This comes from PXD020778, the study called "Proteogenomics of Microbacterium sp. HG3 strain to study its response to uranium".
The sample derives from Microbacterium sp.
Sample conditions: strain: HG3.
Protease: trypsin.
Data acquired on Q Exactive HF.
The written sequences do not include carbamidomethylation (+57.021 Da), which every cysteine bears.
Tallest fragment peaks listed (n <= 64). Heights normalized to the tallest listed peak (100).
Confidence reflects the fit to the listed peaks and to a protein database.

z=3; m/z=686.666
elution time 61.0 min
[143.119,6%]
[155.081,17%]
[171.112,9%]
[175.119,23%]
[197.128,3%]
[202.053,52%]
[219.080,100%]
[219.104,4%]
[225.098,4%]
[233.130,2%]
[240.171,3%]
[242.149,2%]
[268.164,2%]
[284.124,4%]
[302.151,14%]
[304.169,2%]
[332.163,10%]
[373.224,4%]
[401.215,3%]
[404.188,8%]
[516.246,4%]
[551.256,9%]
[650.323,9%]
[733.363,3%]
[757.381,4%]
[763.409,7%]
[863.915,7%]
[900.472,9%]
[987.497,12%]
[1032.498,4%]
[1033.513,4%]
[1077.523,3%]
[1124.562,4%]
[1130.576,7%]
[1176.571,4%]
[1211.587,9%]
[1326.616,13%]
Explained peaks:
y1 175.119
y4 404.188
y5 551.256
y6 650.323
y7 763.409
y8 900.472
y9 987.497
y10 1124.562
y11 1211.587
y12 1326.616
y16++ 863.915
b2 219.080
b3 332.163
b2-CH4SO 155.081
b3-CH4SO 268.164
a3 304.169
int(SH) 225.098
int(PGF) 302.151
int(PGFV) 401.215
int(PGFVD) 516.246
Match: AM(+15.99)IPGFVDSHSHLVFGGDR - confident
Modified residues: oxidation on M2
Explained intensity: 70%
Backbone bonds with an ion: 12 of 18
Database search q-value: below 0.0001
Observed mass: 2056.976 Da
Order not fixed by the main ion series: A1-M2, P4-V7, G16-D18